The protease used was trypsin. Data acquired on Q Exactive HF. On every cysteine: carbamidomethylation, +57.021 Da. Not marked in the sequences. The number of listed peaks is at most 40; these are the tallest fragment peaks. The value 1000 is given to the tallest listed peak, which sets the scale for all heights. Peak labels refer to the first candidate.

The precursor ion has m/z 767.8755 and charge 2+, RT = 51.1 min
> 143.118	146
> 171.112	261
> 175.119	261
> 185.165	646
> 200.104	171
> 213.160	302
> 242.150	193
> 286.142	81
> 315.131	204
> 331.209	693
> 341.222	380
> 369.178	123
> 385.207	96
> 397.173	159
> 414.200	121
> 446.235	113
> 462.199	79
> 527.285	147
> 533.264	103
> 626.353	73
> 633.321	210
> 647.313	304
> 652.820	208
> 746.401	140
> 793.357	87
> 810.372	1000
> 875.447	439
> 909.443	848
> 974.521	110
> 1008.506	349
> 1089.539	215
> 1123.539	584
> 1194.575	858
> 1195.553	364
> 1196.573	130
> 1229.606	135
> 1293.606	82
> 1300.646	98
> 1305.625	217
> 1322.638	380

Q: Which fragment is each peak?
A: 143.118: a2; 171.112: b2; 175.119: y1; 242.150: b3; 633.321: y5; 647.313: y11++; 746.401: y6; 875.447: y7; 974.521: y8; 1089.539: y9; 1229.606: y11-CH4SO; 1293.606: y11; 1300.646: y12-CH4SO

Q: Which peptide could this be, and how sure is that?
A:
* AVAGM[Oxidation]DVELTVEER	99%

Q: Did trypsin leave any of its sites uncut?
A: The peptide contains none.

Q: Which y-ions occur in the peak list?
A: y1, y5, y6, y7, y8, y9 and y11.